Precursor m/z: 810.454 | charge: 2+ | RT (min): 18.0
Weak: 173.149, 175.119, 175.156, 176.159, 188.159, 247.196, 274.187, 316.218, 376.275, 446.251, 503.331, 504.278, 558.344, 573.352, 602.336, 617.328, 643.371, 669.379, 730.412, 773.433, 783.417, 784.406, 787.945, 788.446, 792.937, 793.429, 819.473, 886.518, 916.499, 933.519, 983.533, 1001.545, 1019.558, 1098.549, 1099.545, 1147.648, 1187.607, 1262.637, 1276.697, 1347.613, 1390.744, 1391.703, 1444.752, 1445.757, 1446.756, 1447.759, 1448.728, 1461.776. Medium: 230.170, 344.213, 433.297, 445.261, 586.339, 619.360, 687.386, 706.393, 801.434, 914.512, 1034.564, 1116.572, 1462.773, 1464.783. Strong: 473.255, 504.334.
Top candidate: [TMT6plex]-NEITNLSN[Deamidated]AGK[TMT6plex] (almost certain)
Modifications: a TMT 6/10/11-plex tag on the N-terminus, deamidation on N8 and a TMT 6/10/11-plex tag on K11
Chemical formula: C63[13C]8H120N16[15N]2O24
From protein: ATP synthase subunit gamma (ATP5C1, A0A8V0XSQ1)
Location: 118-128
Fragment annotation:
- 376.275: y(1)
- 433.297: y(2)
- 504.334: y(3)
- 619.360: y(4)
- 706.393: y(5)
- 819.473: y(6)
- 933.519: y(7)
- 1034.564: y(8)
- 1147.648: y(9)
- 1276.697: y(10)
- 344.213: b(1)
- 473.255: b(2)
- 586.339: b(3)
- 687.386: b(4)
- 801.434: b(5)
- 914.512: b(6)
- 1001.545: b(7)
- 1116.572: b(8)
- 1187.607: b(9)
- 602.336: y(4)-NH3
- 916.499: y(7)-NH3
- 669.379: b(4)-H2O
- 783.417: b(5)-H2O
- 784.406: b(5)-NH3
- 983.533: b(7)-H2O
- 1099.545: b(8)-NH3
- 316.218: a(1)
- 445.261: a(2)
- 558.344: a(3)
- 773.433: a(5)
- 886.518: a(6)
- 230.170: whole tag

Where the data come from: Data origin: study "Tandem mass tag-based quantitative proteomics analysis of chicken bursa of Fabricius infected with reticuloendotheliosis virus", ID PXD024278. The material is from Gallus gallus. Protease for the digest: trypsin. Note that the data were acquired on Q Exactive Plus with HCD fragmentation.